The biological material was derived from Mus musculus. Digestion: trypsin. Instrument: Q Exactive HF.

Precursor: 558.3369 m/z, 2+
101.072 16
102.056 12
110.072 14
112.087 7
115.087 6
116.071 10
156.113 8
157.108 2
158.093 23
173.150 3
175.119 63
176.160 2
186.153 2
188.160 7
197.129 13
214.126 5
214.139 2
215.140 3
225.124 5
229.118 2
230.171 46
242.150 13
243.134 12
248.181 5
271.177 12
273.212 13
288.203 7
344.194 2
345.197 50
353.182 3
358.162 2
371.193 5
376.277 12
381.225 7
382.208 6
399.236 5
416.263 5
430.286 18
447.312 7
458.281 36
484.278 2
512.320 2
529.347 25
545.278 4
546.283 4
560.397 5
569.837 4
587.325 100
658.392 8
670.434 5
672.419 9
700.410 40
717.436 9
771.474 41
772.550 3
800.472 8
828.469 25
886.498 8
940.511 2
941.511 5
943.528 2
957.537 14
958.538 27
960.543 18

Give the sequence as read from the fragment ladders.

Precursor (2+) at m/z 558.3369: neutral mass 1114.659 Da.

y ladder, read from the C-terminal end, beginning with water plus a proton (19.018):
y1 175.119: +156.101 = R
y2 288.203: +113.084 = L/I
y3 416.263: +128.060 = Q
y4 529.347: +113.084 = L/I
y5 658.392: +129.045 = E
y6 771.474: +113.082 = L/I
Step from the last y ion to MH+: 344.19 = D with the terminal +229.16

b ions read from the N-terminal end; the starting point is a proton (1.007):
b1 345.197: +344.190 = D with the terminal +229.16
b2 458.281: +113.084 = L/I
b3 587.325: +129.044 = E
b4 700.410: +113.085 = L/I
b5 828.469: +128.059 = Q
From the last b ion to the whole peptide (MH+ - H2O): 269.19 = a gap that could be L/I + R

The match is the peptide (+229.16)-DIELQIR. Its calculated mass is 1114.655 Da. The masses do not tell L from I, so that choice is not read from the ladders.

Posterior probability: 99%
Fragment ions:
y1 175.12
y2 288.20
y3 416.26
y4 529.35
y5 658.39
y6 771.47
b1 345.20
b2 458.28
b3 587.33
b4 700.41
b5 828.47
y1-18 157.11
y1-17 158.09
y2-17 271.18
y3-17 399.24
y4-17 512.32
a2 430.29
a5 800.47
int IE-28 215.14
int IE-18 225.12
int LQ 242.15
int IE 243.13
int ELQ-18 353.18
int ELQ 371.19
int IELQ 484.28
immonium Q 101.07
immonium E 102.06
immonium R-17 112.09
tag ion 230.17